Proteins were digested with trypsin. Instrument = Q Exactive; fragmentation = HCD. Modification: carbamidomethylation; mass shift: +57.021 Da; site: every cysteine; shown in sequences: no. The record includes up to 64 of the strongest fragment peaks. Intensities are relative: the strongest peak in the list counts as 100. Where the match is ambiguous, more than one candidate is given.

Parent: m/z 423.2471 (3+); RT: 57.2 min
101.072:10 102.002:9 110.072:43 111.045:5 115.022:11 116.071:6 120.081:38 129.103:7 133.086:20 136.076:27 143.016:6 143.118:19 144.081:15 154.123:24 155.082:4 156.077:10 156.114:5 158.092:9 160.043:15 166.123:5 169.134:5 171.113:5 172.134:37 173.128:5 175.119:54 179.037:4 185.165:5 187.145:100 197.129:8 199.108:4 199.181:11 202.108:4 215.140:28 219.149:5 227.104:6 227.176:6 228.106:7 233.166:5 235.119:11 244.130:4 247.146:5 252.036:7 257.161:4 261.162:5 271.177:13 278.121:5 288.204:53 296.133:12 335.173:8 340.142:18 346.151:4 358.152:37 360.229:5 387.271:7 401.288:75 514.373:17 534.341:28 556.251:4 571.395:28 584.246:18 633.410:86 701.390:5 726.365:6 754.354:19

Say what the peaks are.
175.119 is y1, 288.204 is y2, 401.288 is y3, 514.373 is y4, 571.395 is y5, 358.152 is b3, 228.106 is b4^2, 584.246 is b5, 754.354 is b7, 158.092 is y1-NH3, 271.177 is y2-NH3, 340.142 is b3-H2O, 556.251 is a5, 110.072 is imm(H), 136.076 is imm(Y)

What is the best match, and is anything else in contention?
GYHPELGLILR [near certain]

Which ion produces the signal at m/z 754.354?
m/z 754.354, ion b7, the first 7 residues (GYHPELG), charge 1+.

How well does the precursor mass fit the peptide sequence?
The calculated m/z comes out at 423.2434, for an error of +8.7 ppm.